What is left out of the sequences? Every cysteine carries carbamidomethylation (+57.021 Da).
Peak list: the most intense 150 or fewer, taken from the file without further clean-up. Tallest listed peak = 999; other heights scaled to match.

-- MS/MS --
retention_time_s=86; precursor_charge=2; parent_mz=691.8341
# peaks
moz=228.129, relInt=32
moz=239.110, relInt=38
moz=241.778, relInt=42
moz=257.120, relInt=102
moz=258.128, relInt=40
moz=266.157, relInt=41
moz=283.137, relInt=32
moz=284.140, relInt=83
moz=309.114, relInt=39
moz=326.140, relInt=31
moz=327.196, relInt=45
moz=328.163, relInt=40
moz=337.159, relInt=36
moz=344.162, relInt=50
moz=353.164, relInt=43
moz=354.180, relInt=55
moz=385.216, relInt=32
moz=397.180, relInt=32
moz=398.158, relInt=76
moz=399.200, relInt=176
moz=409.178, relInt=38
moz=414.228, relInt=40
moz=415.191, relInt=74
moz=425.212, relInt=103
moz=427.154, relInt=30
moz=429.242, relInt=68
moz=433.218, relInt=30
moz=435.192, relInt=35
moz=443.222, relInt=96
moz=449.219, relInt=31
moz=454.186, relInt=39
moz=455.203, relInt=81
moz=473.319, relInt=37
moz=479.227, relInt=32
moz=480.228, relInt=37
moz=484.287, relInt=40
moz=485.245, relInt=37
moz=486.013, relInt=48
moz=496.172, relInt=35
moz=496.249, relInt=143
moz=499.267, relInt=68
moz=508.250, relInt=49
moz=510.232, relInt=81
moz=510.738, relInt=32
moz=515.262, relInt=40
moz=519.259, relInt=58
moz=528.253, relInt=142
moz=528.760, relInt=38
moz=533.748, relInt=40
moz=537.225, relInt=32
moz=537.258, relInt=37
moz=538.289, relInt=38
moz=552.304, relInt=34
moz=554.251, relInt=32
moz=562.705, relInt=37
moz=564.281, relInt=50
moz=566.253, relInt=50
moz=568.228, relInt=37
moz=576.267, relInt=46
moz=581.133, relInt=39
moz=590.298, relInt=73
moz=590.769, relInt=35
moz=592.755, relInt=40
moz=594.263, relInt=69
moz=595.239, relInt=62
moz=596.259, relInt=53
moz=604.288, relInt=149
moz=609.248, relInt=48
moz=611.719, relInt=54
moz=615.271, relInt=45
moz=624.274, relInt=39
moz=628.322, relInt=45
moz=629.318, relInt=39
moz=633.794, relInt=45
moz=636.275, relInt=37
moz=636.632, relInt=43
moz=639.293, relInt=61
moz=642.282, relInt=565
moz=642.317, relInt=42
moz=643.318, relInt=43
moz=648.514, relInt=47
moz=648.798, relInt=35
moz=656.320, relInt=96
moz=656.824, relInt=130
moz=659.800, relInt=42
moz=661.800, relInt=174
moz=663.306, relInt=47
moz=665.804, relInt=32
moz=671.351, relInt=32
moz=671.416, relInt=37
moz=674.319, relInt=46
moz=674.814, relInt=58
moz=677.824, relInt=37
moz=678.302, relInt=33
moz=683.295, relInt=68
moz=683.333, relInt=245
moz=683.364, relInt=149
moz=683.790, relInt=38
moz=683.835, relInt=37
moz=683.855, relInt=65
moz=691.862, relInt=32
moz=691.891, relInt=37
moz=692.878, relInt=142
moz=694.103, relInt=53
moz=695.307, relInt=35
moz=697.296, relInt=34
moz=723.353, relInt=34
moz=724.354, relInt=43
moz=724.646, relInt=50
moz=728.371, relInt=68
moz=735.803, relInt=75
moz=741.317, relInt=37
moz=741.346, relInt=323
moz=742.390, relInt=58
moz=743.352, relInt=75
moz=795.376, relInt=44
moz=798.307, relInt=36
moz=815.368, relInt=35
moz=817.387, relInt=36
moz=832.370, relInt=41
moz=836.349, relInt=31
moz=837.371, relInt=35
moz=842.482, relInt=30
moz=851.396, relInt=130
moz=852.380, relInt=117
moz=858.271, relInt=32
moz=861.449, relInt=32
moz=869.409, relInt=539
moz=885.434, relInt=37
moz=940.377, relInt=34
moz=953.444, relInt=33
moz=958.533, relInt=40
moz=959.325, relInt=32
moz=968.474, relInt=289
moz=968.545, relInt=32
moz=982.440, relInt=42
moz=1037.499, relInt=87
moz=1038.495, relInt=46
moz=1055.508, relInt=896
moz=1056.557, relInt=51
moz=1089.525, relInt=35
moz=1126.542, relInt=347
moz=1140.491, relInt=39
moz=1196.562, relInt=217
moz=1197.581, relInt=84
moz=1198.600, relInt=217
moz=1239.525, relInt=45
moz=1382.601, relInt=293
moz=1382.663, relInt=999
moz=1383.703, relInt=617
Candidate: ANAASVQVNEDHK
Reliability: 99%
Mods: none | Molecular formula: C56H91N19O22 | Precursor error: -3.6 ppm | Bonds covered: 9 of 12
Assigned peaks: 1382.663 prec, 1055.508 y9, 642.282 y5, 869.409 y7, 1126.542 y10, 741.346 y6, 968.474 y8, 399.200 y3, 496.249 b6-H2O, 528.253 y9++, 851.396 y7-H2O, 656.824 y12++ 13C, 852.380 y7-NH3, 257.120 b3, 656.320 y12++, 1037.499 y9-H2O, 1197.581 y11, 510.232 y4-H2O, 415.191 b5, 519.259 y9-H2O++, 1038.495 y9-H2O 13C, 724.354 b8-NH3, 642.317 b7, 328.163 b4, 624.274 y5-H2O, 239.110 b3-H2O, 528.760 y9++ 13C, 397.180 b5-H2O

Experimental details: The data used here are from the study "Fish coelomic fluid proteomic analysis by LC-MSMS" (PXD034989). Digestion protease: trypsin. For these measurements the instrument was timsTOF Pro.